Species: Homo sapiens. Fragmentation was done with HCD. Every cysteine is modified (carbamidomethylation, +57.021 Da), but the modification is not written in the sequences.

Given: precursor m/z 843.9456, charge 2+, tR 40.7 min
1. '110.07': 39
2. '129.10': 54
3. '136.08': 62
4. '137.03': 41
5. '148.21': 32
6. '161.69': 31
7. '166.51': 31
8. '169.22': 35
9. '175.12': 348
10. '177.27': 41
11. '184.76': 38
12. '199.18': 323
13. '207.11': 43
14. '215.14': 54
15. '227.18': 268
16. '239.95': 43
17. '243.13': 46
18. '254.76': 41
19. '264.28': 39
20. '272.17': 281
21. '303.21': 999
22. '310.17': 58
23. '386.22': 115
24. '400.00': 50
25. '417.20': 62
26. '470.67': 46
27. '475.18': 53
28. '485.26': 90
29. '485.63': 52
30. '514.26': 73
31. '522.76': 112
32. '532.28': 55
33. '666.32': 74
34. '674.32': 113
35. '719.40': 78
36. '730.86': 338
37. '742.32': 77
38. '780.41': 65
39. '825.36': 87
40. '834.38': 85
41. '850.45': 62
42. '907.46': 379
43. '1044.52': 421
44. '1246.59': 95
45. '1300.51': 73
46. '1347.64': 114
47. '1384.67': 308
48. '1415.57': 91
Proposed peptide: LIITSDHGMTTVDKR
Estimated confidence: near certain
Modifications: none
Molecular formula: C71H123N21O24S
Mass error: -0.2 ppm
Bonds covered: 9 of 14
Protein: Ectonucleotide pyrophosphatase/phosphodiesterase family member 7 (ENPP7, Q6UWV6)
Residues: 241-255
Observed mass: 1685.877 Da
What each peak is:
303.21	y2
1044.52	y9
907.46	y8
175.12	y1
730.86	y13^2
199.18	a2
1384.67	b13
227.18	b2
1347.64	y12
674.32	y12^2
522.76	y9^2
1246.59	y11
719.40	y6
780.41	b7
850.45	y7
417.20	internal-ITSD
215.14	internal-IT
110.07	imm(H)